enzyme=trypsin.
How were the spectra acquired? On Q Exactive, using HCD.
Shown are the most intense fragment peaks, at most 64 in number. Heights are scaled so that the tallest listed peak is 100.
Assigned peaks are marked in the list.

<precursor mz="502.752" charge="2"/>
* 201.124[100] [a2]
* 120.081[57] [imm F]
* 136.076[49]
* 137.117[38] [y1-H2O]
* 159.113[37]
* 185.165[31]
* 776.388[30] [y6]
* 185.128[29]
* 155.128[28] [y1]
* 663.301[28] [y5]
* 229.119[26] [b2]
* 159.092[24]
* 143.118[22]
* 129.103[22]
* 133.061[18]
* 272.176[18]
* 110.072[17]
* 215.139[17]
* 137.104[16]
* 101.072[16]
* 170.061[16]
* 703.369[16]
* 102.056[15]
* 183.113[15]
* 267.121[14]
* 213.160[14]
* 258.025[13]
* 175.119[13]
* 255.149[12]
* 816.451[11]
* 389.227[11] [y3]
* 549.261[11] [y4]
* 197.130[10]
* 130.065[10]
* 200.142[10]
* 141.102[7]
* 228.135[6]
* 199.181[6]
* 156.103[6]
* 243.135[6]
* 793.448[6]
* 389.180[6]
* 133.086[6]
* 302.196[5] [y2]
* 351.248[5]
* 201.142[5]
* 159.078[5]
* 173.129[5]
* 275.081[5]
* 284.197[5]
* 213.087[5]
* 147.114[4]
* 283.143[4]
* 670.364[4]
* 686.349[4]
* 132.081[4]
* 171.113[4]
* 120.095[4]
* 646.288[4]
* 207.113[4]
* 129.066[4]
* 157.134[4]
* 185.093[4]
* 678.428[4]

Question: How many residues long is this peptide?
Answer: Peptide length = 8 residues.

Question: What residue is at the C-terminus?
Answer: Lysine, symbol K.

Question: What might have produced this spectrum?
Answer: DLLNC[+57.0215]SFK[+8.0142] (prob. 99%)

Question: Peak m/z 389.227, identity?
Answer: The annotation at m/z 389.227 is y3, which stands for the last 3 residues (SFK), charge 1+.

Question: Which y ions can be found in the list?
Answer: y1, y2, y3, y4, y5 and y6.

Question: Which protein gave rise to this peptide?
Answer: Nicotinamide phosphoribosyltransferase (NAMPT, P43490, Homo sapiens), residues 393 to 400.

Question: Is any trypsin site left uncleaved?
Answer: Missed cleavages: none.